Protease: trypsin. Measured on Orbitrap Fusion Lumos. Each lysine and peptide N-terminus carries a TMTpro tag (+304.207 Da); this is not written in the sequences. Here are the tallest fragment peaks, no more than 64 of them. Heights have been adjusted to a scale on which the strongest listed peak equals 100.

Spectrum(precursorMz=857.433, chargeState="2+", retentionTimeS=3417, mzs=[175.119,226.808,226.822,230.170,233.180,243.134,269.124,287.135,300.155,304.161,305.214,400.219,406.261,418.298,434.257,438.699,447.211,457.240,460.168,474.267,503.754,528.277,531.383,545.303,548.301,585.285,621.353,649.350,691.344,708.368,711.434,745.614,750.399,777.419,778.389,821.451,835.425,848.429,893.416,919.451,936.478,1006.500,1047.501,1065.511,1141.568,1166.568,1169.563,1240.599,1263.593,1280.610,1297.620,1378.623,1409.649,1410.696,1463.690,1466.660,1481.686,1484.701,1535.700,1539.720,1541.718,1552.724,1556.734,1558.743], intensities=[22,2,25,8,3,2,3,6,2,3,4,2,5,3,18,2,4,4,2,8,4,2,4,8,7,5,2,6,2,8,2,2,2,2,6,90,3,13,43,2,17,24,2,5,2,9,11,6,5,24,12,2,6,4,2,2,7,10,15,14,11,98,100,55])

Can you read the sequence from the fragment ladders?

A neutral mass of 1712.851 Da follows from the precursor at m/z 857.433 with charge 2+.

y ions read from the C-terminal end; the starting point is water plus a proton (19.018):
y1 175.119: +156.101 = R
y2 304.161: +129.042 = E
y4 474.267: +170.106 = a mass that would fit A + V, or G + L/I
y5 545.303: +71.036 = A
y6 708.368: +163.065 = Y
y7 821.451: +113.083 = L/I
y8 936.478: +115.027 = D
y9 1065.511: +129.033 = E
y10 1166.568: +101.057 = T
y11 1280.610: +114.042 = N
MH+ exceeds the last y ion by 433.25, corresponding to E with the terminal +304.21

Reading the b ions from the N-terminus, with a proton (1.007) as the start:
b1 434.257: +433.250 = E with the terminal +304.21
b2 548.301: +114.044 = N
b3 649.350: +101.049 = T
b4 778.389: +129.039 = E
b5 893.416: +115.027 = D
b6 1006.500: +113.084 = L/I
b7 1169.563: +163.063 = Y
b8 1240.599: +71.036 = A
b9 1297.620: +57.021 = G
b10 1410.696: +113.076 = L/I
What remains between the final b ion and the whole peptide (MH+, less water)? 285.15 = a mass that would fit E + R, or V + W

The sequence assigned to this spectrum is ENTEDLYAGIER, and its computed mass is 1712.854 Da. The steps do not tell L from I, so the letters chosen there are not shown by the ladders.

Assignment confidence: confident
Peak labels: y1 = 175.119; y2 = 304.161; y4 = 474.267; y5 = 545.303; y6 = 708.368; y7 = 821.451; y8 = 936.478; y9 = 1065.511; y10 = 1166.568; y11 = 1280.610; b1 = 434.257; b2 = 548.301; b3 = 649.350; b4 = 778.389; b5 = 893.416; b6 = 1006.500; b7 = 1169.563; b8 = 1240.599; b9 = 1297.620; b10 = 1410.696; y2-NH3 = 287.135; y3-NH3 = 400.219; y4-NH3 = 457.240; y5-NH3 = 528.277; y6-NH3 = 691.344; y8-NH3 = 919.451; y9-H2O = 1047.501; y11-NH3 = 1263.593; a1 = 406.261; a3 = 621.353; a4 = 750.399; a7 = 1141.568; precursor-H2O^2 = 848.429; int IE = 243.134; int GIE = 300.155; int NTED = 460.168; cleaved tag = 305.214